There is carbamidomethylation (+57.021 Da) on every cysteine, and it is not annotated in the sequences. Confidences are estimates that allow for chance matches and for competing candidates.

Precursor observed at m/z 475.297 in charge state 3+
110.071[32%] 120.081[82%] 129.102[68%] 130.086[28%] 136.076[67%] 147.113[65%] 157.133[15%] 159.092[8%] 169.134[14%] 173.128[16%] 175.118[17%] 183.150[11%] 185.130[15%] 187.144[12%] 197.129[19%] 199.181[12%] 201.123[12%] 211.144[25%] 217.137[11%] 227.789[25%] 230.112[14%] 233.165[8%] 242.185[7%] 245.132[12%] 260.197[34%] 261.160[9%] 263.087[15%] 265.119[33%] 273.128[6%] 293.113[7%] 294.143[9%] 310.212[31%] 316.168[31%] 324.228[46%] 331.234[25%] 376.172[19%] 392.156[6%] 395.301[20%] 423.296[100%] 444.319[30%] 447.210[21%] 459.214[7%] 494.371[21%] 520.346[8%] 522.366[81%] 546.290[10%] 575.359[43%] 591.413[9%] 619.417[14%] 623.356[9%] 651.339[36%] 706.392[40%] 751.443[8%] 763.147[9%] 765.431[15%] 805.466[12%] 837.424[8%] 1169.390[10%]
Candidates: {"VPIIVPVMMLAIK": 0.99}
Molecular formula: C68H122N14O14S2
Intensity explained: 56%
Cleavages seen: 11 of 12
Organism: Mus musculus
Neutral mass: 1422.869 Da
Assignments: {"y1": 147.113, "y2": 260.197, "y3": 331.234, "y4": 444.319, "y5": 575.359, "y6": 706.392, "y7": 805.466, "b2": 197.129, "b3": 310.212, "b4": 423.296, "b5": 522.366, "b6": 619.417, "y1-18": 129.102, "y1-17": 130.086, "y2-18": 242.185, "a2": 169.134, "a4": 395.301, "a5": 494.371, "int MLA": 316.168, "int PII": 324.228, "int MML": 376.172, "int MMLA": 447.210, "int PIIVP": 520.346}

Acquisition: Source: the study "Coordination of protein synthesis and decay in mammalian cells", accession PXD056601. This one is from Mus musculus. Digestion of the proteins employed trypsin. Fragment spectra were generated by HCD and measured on Orbitrap Exploris 480.